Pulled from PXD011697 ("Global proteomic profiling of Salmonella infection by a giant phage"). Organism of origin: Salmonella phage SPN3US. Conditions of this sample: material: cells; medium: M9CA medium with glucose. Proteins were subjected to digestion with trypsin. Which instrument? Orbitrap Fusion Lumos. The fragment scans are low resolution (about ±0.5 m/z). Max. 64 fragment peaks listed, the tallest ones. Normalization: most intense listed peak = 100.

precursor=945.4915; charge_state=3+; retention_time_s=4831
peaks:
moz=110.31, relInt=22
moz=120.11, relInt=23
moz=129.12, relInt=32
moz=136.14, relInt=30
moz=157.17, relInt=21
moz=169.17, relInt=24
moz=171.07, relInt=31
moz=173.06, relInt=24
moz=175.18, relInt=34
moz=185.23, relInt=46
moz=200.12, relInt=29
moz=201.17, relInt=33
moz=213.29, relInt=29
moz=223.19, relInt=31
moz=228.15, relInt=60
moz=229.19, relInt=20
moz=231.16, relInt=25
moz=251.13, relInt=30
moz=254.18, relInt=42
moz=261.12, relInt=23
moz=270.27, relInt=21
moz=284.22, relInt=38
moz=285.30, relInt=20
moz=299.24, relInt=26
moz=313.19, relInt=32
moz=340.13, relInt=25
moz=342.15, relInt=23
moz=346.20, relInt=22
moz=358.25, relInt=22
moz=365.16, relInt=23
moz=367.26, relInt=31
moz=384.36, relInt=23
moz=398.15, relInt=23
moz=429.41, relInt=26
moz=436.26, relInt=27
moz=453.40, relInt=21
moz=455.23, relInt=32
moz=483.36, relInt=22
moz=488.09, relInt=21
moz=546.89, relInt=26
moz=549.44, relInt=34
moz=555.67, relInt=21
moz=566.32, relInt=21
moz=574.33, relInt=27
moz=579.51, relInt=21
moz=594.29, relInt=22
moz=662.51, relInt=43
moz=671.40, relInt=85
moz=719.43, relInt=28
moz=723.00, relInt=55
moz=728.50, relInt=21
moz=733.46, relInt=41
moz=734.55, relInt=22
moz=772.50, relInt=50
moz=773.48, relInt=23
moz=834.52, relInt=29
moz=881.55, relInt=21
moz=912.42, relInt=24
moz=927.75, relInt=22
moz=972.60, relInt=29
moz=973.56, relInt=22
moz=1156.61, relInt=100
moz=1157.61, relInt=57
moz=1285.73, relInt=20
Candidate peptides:
  HINALLATEETENIEPSSITPGTGALR: secure, 99%
Mods: none | Elemental formula: C121H200N34O44 | Calculated mass: 2833.4458 Da | Cleavages seen: 15 of 26 | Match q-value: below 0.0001 | Observed mass: 2833.453 Da | Order taken from the database: H1-I2, T11-I14, P16-S17, S18-I19, G22-L26
Interpreted peaks:
  157.17 y1-H2O
  175.18 y1
  223.19 a2
  251.13 b2
  270.27 y2-H2O
  365.16 b3
  367.26 b7++
  436.26 b4
  546.89 b10++
  549.44 b5
  574.33 y6
  662.51 b6
  671.40 y7
  733.46 b7
  734.55 b7 isotope
  772.50 y8
  773.48 y8 isotope
  834.52 b8
  927.75 y18-H2O++
  972.60 y10
  973.56 y10 isotope
  1156.61 y12
  1157.61 y12 isotope
  1285.73 y13